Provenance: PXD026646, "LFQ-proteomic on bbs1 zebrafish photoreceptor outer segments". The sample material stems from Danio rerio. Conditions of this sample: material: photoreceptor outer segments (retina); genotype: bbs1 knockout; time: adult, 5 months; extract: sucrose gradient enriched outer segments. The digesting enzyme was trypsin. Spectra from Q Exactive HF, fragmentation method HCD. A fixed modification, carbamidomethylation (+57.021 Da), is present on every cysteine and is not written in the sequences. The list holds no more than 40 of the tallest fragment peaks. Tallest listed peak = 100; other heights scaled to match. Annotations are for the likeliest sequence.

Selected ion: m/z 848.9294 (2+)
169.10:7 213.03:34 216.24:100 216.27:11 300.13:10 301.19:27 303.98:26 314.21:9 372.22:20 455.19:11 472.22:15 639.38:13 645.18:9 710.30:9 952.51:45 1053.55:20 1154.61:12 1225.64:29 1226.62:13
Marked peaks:
301.19 y3 +PGK
372.22 y4 +A
639.38 y7 +PAV
952.51 y10 +PSE
1053.55 y11 +T
1154.61 y12 +T
1225.64 y13 +A
472.22 b5
455.19 b5-NH3
169.10 internal PA
300.13 internal ANN
Leading candidate: TANNAATTPSEPAVAPGK
Probability correct: 90%
Elemental formula: C71H117N21O27
Explained intensity: 50%
Backbone bonds with an ion: 7 of 17
Source protein: Glycine receptor subunit alpha-3 isoform X1 (glra3, A0A8M9Q7Y2)
Protein positions: 422-439
Organism: Danio rerio
Precursor neutral mass: 1695.844 Da
Order not fixed by the main ion series: T1-A5, P9-E11, P12-V14, P16-K18